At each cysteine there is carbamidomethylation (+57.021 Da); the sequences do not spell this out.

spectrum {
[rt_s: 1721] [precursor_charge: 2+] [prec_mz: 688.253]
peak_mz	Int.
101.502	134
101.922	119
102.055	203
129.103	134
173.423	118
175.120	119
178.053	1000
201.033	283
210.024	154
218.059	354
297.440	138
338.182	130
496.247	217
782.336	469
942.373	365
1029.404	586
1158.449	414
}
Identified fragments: y1 +R 175.120 | y4 +SFS 496.247 | y7 +GND 782.336 | y8 +C 942.373 | y9 +S 1029.404 | y10 +E 1158.449 | b2 +GC 218.059 | Imm-E 102.055
Peptide call: GCESCGNDSFSR (almost certain)
PTMs: only the fixed ones; Monoisotopic mass: 1374.4929 Da; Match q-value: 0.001; Cleavage: one end was not made by the enzyme

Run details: Metaproteomics of free-living bacterioplankton (0.2–3 µm) during a North Sea spring phytoplankton bloom, sampled at 7 am and 9 pm on three consecutive days to resolve semi-diurnal changes, plus single morning samples six days before and four days after to capture longer-term changes. Each filter was analysed in replicate by gel fractionation LC-MS/MS. The sample: organism: bacterioplankton community (unclassified bacteria); material: seawater, 0.2-3 µm filter fraction (free-living bacteria); setting: coastal North Sea, 1 m depth, spring phytoplankton bloom; time: sampling day 7; time of day: 9 pm (late); fraction: gel slice 20. The proteins had been digested by trypsin. These are HCD spectra acquired on Q Exactive.